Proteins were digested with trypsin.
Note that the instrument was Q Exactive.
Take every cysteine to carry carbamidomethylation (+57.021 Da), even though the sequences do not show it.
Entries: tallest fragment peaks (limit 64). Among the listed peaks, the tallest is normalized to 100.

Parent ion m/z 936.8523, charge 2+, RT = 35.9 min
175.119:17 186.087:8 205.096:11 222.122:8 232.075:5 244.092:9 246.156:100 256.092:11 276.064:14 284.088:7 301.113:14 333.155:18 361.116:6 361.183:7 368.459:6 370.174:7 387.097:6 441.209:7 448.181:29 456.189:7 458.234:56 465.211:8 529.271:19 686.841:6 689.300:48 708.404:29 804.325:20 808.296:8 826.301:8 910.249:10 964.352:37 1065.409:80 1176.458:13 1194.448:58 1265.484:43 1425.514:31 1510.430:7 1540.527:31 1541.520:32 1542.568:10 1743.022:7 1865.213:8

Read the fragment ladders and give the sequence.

Taking the precursor at m/z 936.8523 with its charge of 2+, we get a neutral mass of 1871.690 Da.

Take water plus a proton (19.018) as the start and read the y series from the C-terminus:
y1 175.119: +156.101 = R
y2 246.156: +71.037 = A
y3 361.183: +115.027 = D
y4 458.234: +97.051 = P
y5 529.271: +71.037 = A
y6 689.300: +160.029 = C(+57.02)
y7 804.325: +115.025 = D
y8 964.352: +160.027 = C(+57.02)
y9 1065.409: +101.057 = T
y10 1194.448: +129.039 = E
y11 1265.484: +71.036 = A
y12 1425.514: +160.030 = C(+57.02)
From the final y ion to the whole peptide (MH+): 447.18 = an unassigned stretch

Reading from the N-terminal end, the b series starts at a proton (1.007):
b2 205.096: +204.089 = a gap that fits F + G (order open)
b3 333.155: +128.059 = Q
b4 448.181: +115.026 = D
b? 808.296: +360.115 = an unassigned stretch

These singly charged ions give only part of the sequence: {204.089}QDCAETCDCAPDAR.

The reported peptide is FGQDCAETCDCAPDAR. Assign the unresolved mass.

FG weighs 204.090, for the gap of 204.089.
The whole peptide comes to 1871.687 Da, against 1871.690 measured.

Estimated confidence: 99%
Marked peaks: 175.119 (y1+), 186.087 (int(GQ)), 205.096 (b2+), 232.075 (int(CA)), 244.092 (int(QD)), 246.156 (y2+), 276.064 (int(DC)), 301.113 (int(GQD)), 333.155 (b3+), 361.116 (int(CAE)), 361.183 (y3+), 441.209 (y4-NH3+), 448.181 (b4+), 458.234 (y4+), 529.271 (y5+), 689.300 (y6+), 804.325 (y7+), 808.296 (b7+), 964.352 (y8+), 1065.409 (y9+), 1194.448 (y10+), 1265.484 (y11+), 1425.514 (y12+)